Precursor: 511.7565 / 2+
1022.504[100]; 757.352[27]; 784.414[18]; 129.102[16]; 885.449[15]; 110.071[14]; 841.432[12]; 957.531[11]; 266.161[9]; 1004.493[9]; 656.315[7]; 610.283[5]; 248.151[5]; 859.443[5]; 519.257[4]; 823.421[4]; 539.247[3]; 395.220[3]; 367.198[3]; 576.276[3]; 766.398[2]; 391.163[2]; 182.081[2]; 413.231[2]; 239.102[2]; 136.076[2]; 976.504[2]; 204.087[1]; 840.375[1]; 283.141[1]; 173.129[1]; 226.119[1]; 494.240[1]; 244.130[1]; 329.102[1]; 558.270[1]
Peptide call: HKFAGDKGY
Estimated confidence: 99%
Modified residues: none; Chemical formula: C47H67N13O13; Error: +0.3 ppm; Explained intensity: 80%; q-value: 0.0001; From protein: Protein S100-A10 (S100A10, P60903); Residues: 17-25; Residues the ladder does not order: G5-D6
Fragment assignments: {"1022.504": "precursor", "757.352": "y7", "784.414": "b7", "885.449": "y8", "110.071": "imm H", "841.432": "b8", "266.161": "b2", "656.315": "b6", "610.283": "y6", "248.151": "b2-H2O", "823.421": "b8-H2O", "539.247": "y5", "395.220": "b3-H2O", "367.198": "y3", "766.398": "b7-H2O", "391.163": "int(FAGD)", "182.081": "y1", "413.231": "b3", "239.102": "y2", "136.076": "imm Y", "244.130": "int(DK)"}

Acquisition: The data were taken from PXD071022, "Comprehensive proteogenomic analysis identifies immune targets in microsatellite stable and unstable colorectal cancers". Sampled organism(s): Homo sapiens. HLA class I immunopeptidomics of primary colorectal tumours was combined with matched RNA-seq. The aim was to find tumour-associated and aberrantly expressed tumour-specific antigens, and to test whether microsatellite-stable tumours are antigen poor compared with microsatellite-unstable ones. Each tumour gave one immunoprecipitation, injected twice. Sample details: material: primary tumor tissue (colon); clinical group: colorectal adenocarcinoma; extract: HLA class I peptides (W6/32 immunoprecipitation). Note that the peptides were measured with no protease digestion. Instrument: Orbitrap Ascend.